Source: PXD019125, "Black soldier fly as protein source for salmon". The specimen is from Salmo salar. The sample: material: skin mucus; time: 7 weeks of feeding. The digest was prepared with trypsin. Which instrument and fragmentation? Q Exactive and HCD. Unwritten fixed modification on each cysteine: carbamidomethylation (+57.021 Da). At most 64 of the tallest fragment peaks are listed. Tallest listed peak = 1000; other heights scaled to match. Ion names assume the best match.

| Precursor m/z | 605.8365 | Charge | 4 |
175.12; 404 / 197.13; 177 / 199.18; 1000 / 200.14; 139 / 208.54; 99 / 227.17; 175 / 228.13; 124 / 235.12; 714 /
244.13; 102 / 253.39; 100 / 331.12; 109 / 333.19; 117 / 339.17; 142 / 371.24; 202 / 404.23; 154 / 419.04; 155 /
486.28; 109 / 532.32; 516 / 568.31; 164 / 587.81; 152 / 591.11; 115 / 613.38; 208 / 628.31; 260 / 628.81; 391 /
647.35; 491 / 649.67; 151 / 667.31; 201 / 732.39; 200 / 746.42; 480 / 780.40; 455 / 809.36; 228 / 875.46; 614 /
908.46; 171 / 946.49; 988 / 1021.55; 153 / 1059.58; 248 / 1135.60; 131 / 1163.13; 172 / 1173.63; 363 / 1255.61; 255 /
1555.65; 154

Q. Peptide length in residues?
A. Number of residues: 23.

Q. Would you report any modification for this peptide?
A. No, there is none to report.

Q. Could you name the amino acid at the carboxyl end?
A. Residue: arginine (R).

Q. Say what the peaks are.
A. 175.12 is y1 | 333.19 is y3 | 404.23 is y4 | 532.32 is y5 | 647.35 is y6 | 746.42 is y7 | 875.46 is y8 | 946.49 is y9 | 1059.58 is y10 | 1173.63 is y11 | 227.17 is b2 | 199.18 is a2 | 200.14 is int. AK | 228.13 is int. IN | 244.13 is int. KD

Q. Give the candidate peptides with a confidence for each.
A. IIGAKDHASIQINIAEVDKATGR, probability 99%

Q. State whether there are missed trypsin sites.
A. n = 2; after K5 and K19.

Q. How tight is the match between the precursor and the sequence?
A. Computed m/z 605.8369, giving -0.6 ppm error.

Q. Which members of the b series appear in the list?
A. b2.

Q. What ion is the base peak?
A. m/z 199.18: a2, the first 2 residues (II), charge 1+, minus CO.